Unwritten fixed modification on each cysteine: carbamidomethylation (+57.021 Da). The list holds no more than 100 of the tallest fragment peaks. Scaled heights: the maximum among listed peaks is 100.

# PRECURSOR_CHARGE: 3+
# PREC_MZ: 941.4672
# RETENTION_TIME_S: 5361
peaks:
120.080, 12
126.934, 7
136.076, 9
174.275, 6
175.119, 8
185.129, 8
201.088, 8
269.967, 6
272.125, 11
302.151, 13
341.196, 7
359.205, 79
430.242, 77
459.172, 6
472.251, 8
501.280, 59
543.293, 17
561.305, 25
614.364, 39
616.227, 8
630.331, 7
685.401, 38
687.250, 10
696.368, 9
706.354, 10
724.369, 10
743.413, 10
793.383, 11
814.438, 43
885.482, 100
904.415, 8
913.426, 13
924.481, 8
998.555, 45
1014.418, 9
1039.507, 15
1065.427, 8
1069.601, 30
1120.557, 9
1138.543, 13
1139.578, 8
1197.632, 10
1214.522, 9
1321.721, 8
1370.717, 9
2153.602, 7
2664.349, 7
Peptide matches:
1. ATFAGLYSLDVGEEGDQAIAEALAAPSR - very high
Mods: none
Formula: C123H192N32O44
Monoisotopic mass: 2821.3770 Da
Precursor mass error: +1.0 ppm
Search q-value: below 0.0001
Neutral mass: 2821.380 Da
Peak identities:
885.482,y9
359.205,y3
430.242,y4
501.280,y5
814.438,y8
614.364,y6
685.401,y7
1069.601,y11
561.305,b6
543.293,b6-H2O
1039.507,b10
302.151,b3-H2O
120.080,imm. F
793.383,b8-H2O
272.125,internal DVG
706.354,b7-H2O
724.369,b7
136.076,imm. Y
175.119,y1
201.088,internal AE
924.481,b9
185.129,internal AI
341.196,y3-H2O

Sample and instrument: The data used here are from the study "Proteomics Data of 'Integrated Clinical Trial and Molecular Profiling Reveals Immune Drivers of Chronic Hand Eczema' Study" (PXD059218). Taxon: Homo sapiens. The sample: material: skin. Proteolytic enzyme: trypsin. These are HCD spectra acquired on Orbitrap Exploris 480.